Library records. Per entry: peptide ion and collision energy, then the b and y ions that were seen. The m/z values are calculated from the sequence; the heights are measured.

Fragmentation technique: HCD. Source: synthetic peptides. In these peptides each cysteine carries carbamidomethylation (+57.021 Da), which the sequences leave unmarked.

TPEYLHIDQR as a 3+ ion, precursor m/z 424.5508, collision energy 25
199.108 21 b2
303.178 96 y2
334.677 25 y5(2+)
371.182 8 b6(2+)
418.204 29 y3
472.751 38 y7(2+)
485.237 8 b8(2+)
531.289 33 y4
537.272 67 y8(2+)
585.799 100 y9(2+)
668.347 21 y5
781.432 8 y6
944.495 4 y7

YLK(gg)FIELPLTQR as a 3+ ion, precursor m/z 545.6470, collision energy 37
175.119 8 y1
277.155 3 b2
303.178 2 y2
307.685 24 y5(2+)
404.225 24 y3
517.309 24 y4
519.293 7 b3
614.362 100 y5
616.358 3 b9(2+)
666.361 6 b4
727.446 9 y6
779.445 4 b5
856.489 6 y7
908.488 9 b6
969.573 2 y8
1021.572 1 b7
1116.641 1 y9

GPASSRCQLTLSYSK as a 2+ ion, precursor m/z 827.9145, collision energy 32
147.113 50 y1
155.081 20 b2
226.119 18 b3
234.145 100 y2
313.151 6 b4
397.208 41 y3
422.690 5 b8(2+)
479.232 8 b9(2+)
484.240 53 y4
529.756 13 b10(2+)
556.284 10 b6
586.298 4 b11(2+)
597.324 17 y5
629.814 6 b12(2+)
698.372 11 y6
715.359 4 y12(2+)
844.373 12 b8
957.457 20 b9
1058.505 16 b10
1099.545 3 y9
1171.589 15 b11
1258.621 15 b12
1421.684 4 b13

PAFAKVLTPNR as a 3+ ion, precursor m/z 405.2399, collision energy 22
169.097 33 b2
193.611 11 y3(2+)
307.687 22 b6(2+)
316.166 11 b3
364.229 22 b7(2+)
386.215 100 y3
387.203 28 b4
414.259 11 y7(2+)
414.753 17 b8(2+)
449.777 11 y8(2+)
487.262 72 y4
515.298 22 b5
523.311 83 y9(2+)
558.830 94 y10(2+)
600.346 61 y5
614.366 11 b6
699.415 22 y6

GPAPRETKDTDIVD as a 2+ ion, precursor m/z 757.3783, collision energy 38
155.081 38 b2
226.119 24 b3
233.113 10 y2
419.233 8 b8(2+)
476.746 24 b9(2+)
527.270 23 b10(2+)
584.783 100 b11(2+)
641.325 14 b12(2+)
709.363 12 b7
837.458 14 b8
952.485 25 b9
1053.532 10 b10
1168.559 36 b11

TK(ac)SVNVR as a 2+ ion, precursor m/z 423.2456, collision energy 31
175.119 6 y1
272.160 9 b2
274.187 2 y2
359.193 3 b3
372.722 6 y6(2+)
388.230 6 y3
487.299 11 y4
574.331 100 y5
744.436 10 y6

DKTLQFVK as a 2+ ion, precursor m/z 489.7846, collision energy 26
147.113 39 y1
244.129 35 b2
246.181 6 y2
345.177 11 b3
393.250 11 y3
432.271 46 y7(2+)
458.261 8 b4
521.308 12 y4
586.320 4 b5
634.392 31 y5
735.440 100 y6
832.456 16 b7

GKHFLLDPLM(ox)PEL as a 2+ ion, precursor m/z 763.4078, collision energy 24
186.124 2 b2
261.145 2 y2
358.197 100 y3
470.251 4 b4
505.233 9 y4
511.295 3 b9(2+)
583.335 5 b5
584.813 20 b10(2+)
633.339 2 b11(2+)
696.419 13 b6
697.860 19 b12(2+)
715.370 20 y6
811.446 27 b7
830.396 7 y7
943.480 2 y8
1021.583 8 b9
1056.565 2 y9
1168.618 66 b10

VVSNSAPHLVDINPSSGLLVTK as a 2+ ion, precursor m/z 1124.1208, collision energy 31
147.113 23 y1
199.144 38 b2
248.160 62 y2
286.176 15 b3
347.229 46 y3
460.313 38 y4
573.397 23 y5
792.400 46 b8
837.926 38 b17(2+)
845.480 100 y16(2+)
901.535 62 y9
905.484 31 b9
1004.552 23 b10
1015.578 46 y10
1025.052 38 y20(2+)
1119.579 46 b11
1128.662 46 y11
1232.663 31 b12
1243.689 69 y12
1342.758 69 y13
1346.706 92 b13
1455.842 46 y14
1689.953 77 y16
1760.990 23 y17

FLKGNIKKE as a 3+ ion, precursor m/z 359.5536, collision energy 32
148.060 32 y1
261.160 9 b2
276.155 70 y2
344.703 9 y6(2+)
404.250 52 y3
408.751 99 y7(2+)
446.276 5 b4
465.300 30 b8(2+)
517.334 14 y4
560.319 7 b5
631.377 7 y5
688.399 100 y6
816.494 20 y7

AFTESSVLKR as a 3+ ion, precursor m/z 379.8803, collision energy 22
175.119 2 y1
219.113 12 b2
303.214 2 y2
345.219 10 y6(2+)
409.740 10 y7(2+)
416.298 5 y3
460.264 100 y8(2+)
515.366 2 y4
533.798 13 y9(2+)
602.398 3 y5
689.430 15 y6
818.473 2 y7

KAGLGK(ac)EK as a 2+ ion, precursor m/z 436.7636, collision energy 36
147.113 67 y1
200.139 14 b2
276.155 21 y2
446.261 19 y3
503.282 50 y4
597.372 2 b6
616.366 14 y5
673.388 76 y6
726.414 12 b7
744.425 100 y7